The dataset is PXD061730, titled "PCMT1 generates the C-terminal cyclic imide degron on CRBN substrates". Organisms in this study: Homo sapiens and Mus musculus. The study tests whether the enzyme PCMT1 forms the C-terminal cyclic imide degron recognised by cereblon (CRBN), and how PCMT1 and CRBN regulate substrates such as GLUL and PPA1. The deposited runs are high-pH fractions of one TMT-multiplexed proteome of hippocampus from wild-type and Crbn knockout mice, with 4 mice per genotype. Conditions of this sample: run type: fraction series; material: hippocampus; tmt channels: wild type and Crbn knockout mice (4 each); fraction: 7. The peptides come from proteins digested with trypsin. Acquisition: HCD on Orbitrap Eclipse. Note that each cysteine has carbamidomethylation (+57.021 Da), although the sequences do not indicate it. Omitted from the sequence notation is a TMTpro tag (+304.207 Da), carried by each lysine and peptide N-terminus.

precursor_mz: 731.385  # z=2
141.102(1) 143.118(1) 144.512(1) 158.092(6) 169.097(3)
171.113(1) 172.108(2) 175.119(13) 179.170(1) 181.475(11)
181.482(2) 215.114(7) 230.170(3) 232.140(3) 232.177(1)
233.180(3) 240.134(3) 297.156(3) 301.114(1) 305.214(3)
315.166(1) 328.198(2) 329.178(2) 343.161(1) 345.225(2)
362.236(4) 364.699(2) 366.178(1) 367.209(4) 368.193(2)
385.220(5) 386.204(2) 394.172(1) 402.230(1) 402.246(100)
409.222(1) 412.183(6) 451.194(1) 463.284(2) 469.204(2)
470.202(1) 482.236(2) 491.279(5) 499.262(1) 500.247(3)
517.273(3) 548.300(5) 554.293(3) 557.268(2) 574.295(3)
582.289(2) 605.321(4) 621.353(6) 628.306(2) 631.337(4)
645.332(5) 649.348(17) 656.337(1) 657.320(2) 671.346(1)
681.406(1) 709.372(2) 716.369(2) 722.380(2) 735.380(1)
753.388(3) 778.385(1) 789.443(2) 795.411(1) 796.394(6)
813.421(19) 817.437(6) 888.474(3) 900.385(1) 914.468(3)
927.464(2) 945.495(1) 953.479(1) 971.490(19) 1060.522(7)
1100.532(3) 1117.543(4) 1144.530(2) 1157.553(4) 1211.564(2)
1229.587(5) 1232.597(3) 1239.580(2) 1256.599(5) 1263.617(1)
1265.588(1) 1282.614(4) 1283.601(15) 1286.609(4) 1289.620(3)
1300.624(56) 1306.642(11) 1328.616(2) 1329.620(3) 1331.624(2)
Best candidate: GEGTPAAGDGLGR, 0.99
Modifications: only the fixed ones
Monoisotopic mass: 1460.7544 Da
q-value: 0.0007
Protein's organism: Mus musculus
Neutral mass: 1460.755 Da
Residues whose order the peaks leave open: none
Ions assigned: PA-CO internal (141.102) | GL-CO internal (143.118) | y1-NH3+ (158.092) | PA internal (169.097) | GL internal (171.113) | y1+ (175.119) | y2-NH3+ (215.114) | y2+ (232.140) | PAA internal (240.134) | PAAG internal (297.156) | AGDG internal (301.114) | whole tag (305.214) | y3-NH3+ (328.198) | GDGL internal (343.161) | y3+ (345.225) | b1+ (362.236) | y4-NH3+ (385.220) | y4+ (402.246) | PAAGD internal (412.183) | a2+ (463.284) | PAAGDG internal (469.204) | b2+ (491.279) | y5-H2O+ (499.262) | y5-NH3+ (500.247) | y5+ (517.273) | b3+ (548.300) | y6-NH3+ (557.268) | y6+ (574.295) | a4+ (621.353) | y7-NH3+ (628.306) | b4-H2O+ (631.337) | y7+ (645.332) | b4+ (649.348) | y8+ (716.369) | p-H2O++ (722.380) | a6+ (789.443) | y9-H2O+ (795.411) | y9-NH3+ (796.394) | y9+ (813.421) | b6+ (817.437) | b7+ (888.474) | y10+ (914.468) | b8+ (945.495) | y11-H2O+ (953.479) | y11+ (971.490) | b9+ (1060.522) | y12+ (1100.532) | b10+ (1117.543)